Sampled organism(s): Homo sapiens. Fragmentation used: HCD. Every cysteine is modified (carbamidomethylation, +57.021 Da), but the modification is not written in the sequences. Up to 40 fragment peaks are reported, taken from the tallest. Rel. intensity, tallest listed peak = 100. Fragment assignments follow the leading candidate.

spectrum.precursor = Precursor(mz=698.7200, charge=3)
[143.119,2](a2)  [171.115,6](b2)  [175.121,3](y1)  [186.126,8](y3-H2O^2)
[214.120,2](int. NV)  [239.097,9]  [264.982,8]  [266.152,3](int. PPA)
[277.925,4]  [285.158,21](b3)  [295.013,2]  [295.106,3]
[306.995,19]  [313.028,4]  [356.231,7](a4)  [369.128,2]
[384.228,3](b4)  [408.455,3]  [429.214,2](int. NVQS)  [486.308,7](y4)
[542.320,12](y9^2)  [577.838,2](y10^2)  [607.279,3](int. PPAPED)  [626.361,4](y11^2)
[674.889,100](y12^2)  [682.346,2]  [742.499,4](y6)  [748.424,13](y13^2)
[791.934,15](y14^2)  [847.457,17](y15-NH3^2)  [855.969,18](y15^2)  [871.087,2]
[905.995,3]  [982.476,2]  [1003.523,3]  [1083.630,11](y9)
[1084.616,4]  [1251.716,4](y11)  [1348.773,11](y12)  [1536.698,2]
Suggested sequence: VANVQSFPPAPEDKKPLTR
Certainty: confident
Modifications: none; Elemental formula: C94H152N26O28; Theoretical neutral mass: 2093.1269 Da; Precursor error: +5.4 ppm; Cleavages seen: 12 of 18; Source protein: Beta-arrestin-1 (ARRB1, P49407); Location: 81-99; Taxon: Homo sapiens; Precursor neutral mass: 2093.138 Da; Stretches of unproven order: V1-A2, P11-D13, P16-T18